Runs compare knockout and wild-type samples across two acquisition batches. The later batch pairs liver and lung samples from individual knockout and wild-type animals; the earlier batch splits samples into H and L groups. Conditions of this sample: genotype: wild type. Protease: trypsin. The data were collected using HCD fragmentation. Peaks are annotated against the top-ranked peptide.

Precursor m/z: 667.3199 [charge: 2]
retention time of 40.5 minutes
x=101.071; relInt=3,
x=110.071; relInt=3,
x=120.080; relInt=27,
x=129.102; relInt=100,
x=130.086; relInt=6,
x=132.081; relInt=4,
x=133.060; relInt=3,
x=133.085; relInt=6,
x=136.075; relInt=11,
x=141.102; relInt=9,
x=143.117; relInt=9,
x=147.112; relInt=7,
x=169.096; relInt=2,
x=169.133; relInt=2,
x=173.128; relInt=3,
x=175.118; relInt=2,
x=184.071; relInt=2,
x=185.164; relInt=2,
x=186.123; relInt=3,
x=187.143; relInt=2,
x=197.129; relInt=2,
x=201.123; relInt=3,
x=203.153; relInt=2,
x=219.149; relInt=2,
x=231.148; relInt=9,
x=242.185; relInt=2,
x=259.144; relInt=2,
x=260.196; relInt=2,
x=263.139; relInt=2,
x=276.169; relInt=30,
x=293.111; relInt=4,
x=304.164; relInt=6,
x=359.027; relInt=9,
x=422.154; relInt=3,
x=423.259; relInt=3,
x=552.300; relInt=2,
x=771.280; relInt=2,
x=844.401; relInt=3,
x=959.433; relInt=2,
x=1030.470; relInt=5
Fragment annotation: 120.080: imm. F | 129.102: a1 | 130.086: y1-NH3 | 136.075: imm. Y | 147.112: y1 | 242.185: y2-H2O | 260.196: y2 | 276.169: a2 | 293.111: int. YE | 304.164: b2 | 422.154: int. YEE | 423.259: y3 | 552.300: y4 | 844.401: y6 | 959.433: y7 | 1030.470: y8
Ranked matches: {"[Carbamidomethyl]-VFADYEEYIK": "70%"}